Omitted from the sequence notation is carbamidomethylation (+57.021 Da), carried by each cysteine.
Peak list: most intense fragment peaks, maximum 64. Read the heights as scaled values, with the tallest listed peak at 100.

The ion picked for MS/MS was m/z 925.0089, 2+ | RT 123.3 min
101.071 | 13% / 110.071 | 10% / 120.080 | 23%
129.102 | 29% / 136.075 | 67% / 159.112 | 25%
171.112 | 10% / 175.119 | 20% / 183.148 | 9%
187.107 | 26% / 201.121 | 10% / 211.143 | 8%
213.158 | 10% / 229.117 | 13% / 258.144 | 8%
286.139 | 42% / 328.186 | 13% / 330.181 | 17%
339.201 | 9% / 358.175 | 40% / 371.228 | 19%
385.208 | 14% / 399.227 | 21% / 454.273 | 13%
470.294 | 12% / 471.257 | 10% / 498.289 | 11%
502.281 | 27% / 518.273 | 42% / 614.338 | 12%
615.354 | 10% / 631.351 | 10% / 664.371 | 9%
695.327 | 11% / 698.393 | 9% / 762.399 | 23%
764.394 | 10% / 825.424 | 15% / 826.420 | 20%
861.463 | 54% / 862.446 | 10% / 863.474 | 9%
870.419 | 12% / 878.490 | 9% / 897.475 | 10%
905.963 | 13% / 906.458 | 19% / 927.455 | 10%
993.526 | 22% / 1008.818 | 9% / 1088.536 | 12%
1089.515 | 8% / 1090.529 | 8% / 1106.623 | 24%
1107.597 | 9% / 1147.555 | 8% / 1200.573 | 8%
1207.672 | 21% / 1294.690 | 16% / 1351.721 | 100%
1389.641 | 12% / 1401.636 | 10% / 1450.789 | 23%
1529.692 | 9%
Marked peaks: 120.08 Imm-F, 171.11 b2+, 175.12 y1+, 258.14 a3+, 286.14 b3+, 328.19 internal DLV, 371.23 a4+, 385.21 internal DLVG, 399.23 b4+, 470.29 a5+, 498.29 b5+, 664.37 y6+, 993.53 y9+, 1106.62 y10+, 1207.67 y11+, 1294.69 y12+, 1351.72 y13+, 1450.79 y14+
Leading candidate: GLDLVGSTLDTLTAFLGR, 99%
Modifications: none; Formula: C82H137N21O27; Theoretical neutral mass: 1847.9993 Da; Matched intensity: 36%; Cleavages seen: 10 of 17

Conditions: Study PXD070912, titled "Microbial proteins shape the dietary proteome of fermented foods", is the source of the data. Digest: trypsin. Instrument and fragmentation method: Orbitrap Exploris 480, HCD.